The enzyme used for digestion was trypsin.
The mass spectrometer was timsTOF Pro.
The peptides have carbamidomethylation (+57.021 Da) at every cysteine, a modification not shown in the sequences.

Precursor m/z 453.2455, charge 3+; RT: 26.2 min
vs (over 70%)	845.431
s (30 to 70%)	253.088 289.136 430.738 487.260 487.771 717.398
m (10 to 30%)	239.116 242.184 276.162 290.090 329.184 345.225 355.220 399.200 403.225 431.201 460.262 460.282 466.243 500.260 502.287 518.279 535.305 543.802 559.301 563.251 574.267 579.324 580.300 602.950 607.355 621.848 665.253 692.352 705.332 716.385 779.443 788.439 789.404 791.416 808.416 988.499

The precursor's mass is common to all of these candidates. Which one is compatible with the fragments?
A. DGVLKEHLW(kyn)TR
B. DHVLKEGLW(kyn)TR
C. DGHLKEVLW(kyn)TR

DGVLKEHLW(kyn)TR, option A. Matching the b and y ions to the spectrum gives 8 for A, 4 for B and 4 for C.

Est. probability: 90%
Annotation: y2+ = 276.162 | y3+ = 466.243 | y7++ = 487.260 | y8++ = 543.802 | y4+ = 579.324 | y10++ = 621.848 | y5+ = 716.385 | y6+ = 845.431